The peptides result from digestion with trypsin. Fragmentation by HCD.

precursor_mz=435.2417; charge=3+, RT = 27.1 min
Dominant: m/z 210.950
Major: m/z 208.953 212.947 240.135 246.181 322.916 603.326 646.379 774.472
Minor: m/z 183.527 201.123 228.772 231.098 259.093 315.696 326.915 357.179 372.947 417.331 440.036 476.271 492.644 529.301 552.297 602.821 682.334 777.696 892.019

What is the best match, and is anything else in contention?
VTAEEKAVTEVK
Conf.: almost certain, 99%
Also possible: none in contention

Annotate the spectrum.
201.123,b2
246.181,y2
476.271,y4
552.297,y10^2
602.821,y11^2
646.379,y6
774.472,y7

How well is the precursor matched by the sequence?
Theoretical m/z = 435.2416, thus error = +0.1 ppm.